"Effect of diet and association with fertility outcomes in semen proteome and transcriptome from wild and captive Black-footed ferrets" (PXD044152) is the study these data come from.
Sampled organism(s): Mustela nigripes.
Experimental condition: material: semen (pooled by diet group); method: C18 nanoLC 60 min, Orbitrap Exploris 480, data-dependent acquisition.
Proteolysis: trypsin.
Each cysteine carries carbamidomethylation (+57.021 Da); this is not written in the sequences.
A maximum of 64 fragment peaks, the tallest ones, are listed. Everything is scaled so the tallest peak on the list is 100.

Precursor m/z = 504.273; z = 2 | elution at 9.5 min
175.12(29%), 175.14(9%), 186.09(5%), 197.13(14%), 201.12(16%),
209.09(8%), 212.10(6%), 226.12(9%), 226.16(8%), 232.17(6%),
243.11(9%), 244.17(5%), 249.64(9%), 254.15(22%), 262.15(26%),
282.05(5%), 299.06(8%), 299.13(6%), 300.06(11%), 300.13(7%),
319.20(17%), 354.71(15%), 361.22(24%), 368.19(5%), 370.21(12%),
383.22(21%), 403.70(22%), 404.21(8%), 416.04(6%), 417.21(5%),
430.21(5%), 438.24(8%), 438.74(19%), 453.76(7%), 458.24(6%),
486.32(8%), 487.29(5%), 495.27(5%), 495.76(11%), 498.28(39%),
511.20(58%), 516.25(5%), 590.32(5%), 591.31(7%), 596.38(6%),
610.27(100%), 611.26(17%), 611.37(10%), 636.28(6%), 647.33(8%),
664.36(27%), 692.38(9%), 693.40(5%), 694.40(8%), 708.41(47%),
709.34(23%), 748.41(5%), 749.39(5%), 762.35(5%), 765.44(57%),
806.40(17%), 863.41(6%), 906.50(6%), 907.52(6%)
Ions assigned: 175.12: y1 +R; 262.15: y2 +S; 361.22: y3 +V; 498.28: y4 +H; 611.37: y5 +L; 708.41: y6 +P; 354.71: y6^2+; 765.44: y7 +G; 383.22: y7^2+; 243.11: b3 +GGQ; 300.13: b4 +G; 647.33: b7 +PLH; 417.21: b9^2+ +VS; 748.41: y7-17; 438.24: y8-18^2+; 438.74: y8-17^2+; 495.27: precursor-18^2+; 495.76: precursor-17^2+
Best hit: GGQGPLHVSR
ID confidence: 99%
Modifications: none | Elemental formula: C42H70N16O13 | Monoisotopic mass: 1006.5308 Da | Matched intensity: 38% | Bonds covered: 7 of 9 | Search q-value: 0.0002 | Measured neutral mass: 1006.531 Da | Order taken from the database: G1-Q3